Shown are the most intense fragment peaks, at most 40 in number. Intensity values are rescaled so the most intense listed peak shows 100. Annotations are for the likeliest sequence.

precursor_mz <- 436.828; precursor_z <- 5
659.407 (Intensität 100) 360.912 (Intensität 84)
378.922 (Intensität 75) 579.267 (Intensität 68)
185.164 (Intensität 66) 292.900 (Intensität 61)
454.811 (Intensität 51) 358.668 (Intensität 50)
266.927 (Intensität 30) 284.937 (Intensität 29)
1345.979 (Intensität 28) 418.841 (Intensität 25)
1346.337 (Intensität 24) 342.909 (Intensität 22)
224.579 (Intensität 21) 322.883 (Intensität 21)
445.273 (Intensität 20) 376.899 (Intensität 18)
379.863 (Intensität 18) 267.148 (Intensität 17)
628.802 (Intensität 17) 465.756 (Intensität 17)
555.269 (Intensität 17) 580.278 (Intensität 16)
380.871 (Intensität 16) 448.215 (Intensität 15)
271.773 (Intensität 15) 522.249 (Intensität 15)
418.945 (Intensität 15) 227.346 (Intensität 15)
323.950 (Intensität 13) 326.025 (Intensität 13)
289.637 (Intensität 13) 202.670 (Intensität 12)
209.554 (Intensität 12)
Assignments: y8^2+ = 358.668, y6 = 522.249, y11^2+ = 555.269, y7 = 579.267, y12^2+ = 628.802
Proposed peptide: LGGEDKKPVFFVFHGGSGSSK
How sure: 90%
Bonds covered: 5 of 20
Protein match: Fructose-bisphosphate aldolase (SMACR_08213, A0A8S8ZDL3)
Precursor neutral mass: 2179.104 Da

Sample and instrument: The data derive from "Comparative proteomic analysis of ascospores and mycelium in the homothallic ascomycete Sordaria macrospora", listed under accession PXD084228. This one is from Sordaria macrospora. Sample details: genotype: wild type; medium: SWG medium. Proteins were cut into peptides with trypsin. Acquisition details: instrument Q Exactive HF, fragmentation HCD.